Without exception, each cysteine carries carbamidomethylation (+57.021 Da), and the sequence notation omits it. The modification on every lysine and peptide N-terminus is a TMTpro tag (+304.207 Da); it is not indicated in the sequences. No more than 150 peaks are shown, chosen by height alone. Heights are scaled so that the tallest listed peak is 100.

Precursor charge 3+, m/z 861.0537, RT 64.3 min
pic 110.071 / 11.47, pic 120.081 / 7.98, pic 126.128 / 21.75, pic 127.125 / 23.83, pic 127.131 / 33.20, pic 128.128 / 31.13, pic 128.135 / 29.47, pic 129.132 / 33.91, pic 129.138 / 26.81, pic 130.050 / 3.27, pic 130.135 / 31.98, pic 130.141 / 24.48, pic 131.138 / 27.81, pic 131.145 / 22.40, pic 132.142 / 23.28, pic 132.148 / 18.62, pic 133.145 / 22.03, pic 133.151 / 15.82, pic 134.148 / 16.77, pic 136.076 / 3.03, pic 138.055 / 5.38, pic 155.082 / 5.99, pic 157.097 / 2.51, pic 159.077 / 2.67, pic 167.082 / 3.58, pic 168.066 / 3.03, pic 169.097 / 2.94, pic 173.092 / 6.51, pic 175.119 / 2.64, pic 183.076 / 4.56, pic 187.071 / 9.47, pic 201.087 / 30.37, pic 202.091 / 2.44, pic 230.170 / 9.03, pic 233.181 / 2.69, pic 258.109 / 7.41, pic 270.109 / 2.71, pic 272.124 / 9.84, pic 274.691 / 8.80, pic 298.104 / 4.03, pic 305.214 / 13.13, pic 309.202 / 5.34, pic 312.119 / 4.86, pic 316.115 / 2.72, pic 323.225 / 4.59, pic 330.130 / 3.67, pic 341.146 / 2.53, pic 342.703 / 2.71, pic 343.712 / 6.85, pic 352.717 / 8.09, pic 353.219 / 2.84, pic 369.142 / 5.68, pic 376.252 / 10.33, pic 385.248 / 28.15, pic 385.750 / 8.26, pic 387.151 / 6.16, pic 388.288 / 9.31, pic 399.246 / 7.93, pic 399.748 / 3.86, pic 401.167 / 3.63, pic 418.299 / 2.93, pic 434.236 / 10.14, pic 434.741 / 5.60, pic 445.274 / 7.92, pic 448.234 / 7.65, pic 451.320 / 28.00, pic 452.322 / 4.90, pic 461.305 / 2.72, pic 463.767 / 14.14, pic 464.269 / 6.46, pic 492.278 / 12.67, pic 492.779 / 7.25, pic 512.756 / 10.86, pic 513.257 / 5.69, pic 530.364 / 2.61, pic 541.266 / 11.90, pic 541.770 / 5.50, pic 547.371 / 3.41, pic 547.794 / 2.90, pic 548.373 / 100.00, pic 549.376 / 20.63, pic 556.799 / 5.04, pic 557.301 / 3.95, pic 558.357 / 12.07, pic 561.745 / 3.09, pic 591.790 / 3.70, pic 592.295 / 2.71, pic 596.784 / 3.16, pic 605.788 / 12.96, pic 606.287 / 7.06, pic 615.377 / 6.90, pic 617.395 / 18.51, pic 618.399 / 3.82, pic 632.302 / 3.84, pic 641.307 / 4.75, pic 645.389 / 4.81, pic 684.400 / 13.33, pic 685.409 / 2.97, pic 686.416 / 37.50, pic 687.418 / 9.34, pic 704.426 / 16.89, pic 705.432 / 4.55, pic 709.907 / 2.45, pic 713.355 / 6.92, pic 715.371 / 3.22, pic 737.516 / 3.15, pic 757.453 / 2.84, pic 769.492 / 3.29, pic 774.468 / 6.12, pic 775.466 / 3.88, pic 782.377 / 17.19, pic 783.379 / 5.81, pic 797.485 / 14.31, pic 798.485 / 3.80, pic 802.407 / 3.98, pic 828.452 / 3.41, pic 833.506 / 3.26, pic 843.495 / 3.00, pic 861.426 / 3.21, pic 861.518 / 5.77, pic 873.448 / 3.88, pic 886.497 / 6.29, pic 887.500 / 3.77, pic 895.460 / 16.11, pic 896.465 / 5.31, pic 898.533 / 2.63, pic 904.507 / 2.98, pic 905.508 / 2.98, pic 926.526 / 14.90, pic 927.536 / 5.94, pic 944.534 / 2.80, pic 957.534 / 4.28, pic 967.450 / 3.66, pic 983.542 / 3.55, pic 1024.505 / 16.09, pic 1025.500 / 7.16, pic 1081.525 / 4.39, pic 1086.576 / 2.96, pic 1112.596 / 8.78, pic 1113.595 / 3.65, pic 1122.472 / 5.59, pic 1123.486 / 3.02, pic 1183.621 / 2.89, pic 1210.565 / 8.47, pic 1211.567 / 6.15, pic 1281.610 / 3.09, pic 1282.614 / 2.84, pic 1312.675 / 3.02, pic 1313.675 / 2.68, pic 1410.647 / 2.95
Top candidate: EEEEEYEEEGEEEGEK
Probability correct: 90%
Calculated mass: 2580.1372 Da; Precursor error: +0.8 ppm; Protein: Chromodomain-helicase-DNA-binding protein 3 (CHD3, Q12873); Location: 434-449; Species: Homo sapiens; Neutral mass: 2580.139 Da; Order not fixed by the main ion series: E1-E8, E12-E15
Fragment assignments:
- 126.128: reporter ion
- 127.125: reporter ion
- 127.131: reporter ion
- 128.128: reporter ion
- 128.135: reporter ion
- 129.132: reporter ion
- 129.138: reporter ion
- 130.135: reporter ion
- 130.141: reporter ion
- 131.138: reporter ion
- 131.145: reporter ion
- 132.142: reporter ion
- 132.148: reporter ion
- 133.145: reporter ion
- 133.151: reporter ion
- 134.148: reporter ion
- 136.076: immonium Y
- 305.214: tag ion
- 448.234: y5(2+)
- 451.320: y1
- 452.322: y1 isotope
- 512.756: y6(2+)
- 513.257: y6(2+) isotope
- 541.266: y7(2+)
- 541.770: y7(2+) isotope
- 596.784: y8-H2O(2+)
- 605.788: y8(2+)
- 606.287: y8(2+) isotope
- 895.460: y5
- 896.465: y5 isotope
- 1024.505: y6
- 1025.500: y6 isotope
- 1081.525: y7
- 1210.565: y8
- 1211.567: y8 isotope

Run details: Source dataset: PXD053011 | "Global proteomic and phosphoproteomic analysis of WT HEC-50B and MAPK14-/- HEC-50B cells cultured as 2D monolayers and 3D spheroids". Taxon: Homo sapiens. The protease here was trypsin. Peptides were fragmented with HCD and the spectra were recorded on Orbitrap Exploris 480.